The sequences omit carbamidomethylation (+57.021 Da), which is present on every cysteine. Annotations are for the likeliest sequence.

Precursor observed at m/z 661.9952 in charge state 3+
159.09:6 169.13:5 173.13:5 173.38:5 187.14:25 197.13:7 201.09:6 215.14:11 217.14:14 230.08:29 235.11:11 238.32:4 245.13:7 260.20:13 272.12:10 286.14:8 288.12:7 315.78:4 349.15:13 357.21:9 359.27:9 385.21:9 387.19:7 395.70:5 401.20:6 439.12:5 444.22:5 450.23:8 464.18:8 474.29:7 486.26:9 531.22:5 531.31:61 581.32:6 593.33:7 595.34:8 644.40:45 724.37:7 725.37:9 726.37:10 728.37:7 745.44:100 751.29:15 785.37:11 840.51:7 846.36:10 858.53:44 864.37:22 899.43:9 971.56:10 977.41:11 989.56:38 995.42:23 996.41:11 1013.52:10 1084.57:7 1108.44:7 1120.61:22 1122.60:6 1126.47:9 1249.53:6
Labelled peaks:
mz,ion
260.20,y(2) +IK
359.27,y(3) +V
474.29,y(4) +D
531.31,y(5) +G
644.40,y(6) +I
745.44,y(7) +T
858.53,y(8) +L
989.56,y(9) +M
1120.61,y(10) +M
230.08,b(3) +GGD
464.18,b(5) +FS
751.29,b(8) +SAE
864.37,b(9) +L
995.42,b(10) +M
1126.47,b(11) +M
840.51,y(8)-H2O
971.56,y(9)-H2O
846.36,b(9)-H2O
977.41,b(10)-H2O
1108.44,b(11)-H2O
187.14,internal LT-CO
197.13,internal LT-H2O
201.09,internal AE
215.14,internal LT
217.14,internal LM-CO
235.11,internal FS
245.13,internal LM
272.12,internal GDV
286.14,internal IGD
288.12,internal SAE
385.21,internal IGDV
387.19,internal TIGD
401.20,internal SAEL
Proposed sequence: GGDFSSAELMMLTIGDVIK
Assignment confidence: 99%
Modified residues: none
Molecular formula: C86H142N20O29S2
Matched intensity: 75%
Backbone bonds with an ion: 12 of 18

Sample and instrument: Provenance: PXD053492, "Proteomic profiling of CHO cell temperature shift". Derived from Cricetulus griseus. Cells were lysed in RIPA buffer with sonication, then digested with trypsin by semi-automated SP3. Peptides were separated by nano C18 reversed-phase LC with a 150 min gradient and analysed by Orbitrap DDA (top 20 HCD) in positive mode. For digestion, trypsin was used. Tandem mass spectra were obtained on Orbitrap Eclipse by means of HCD fragmentation.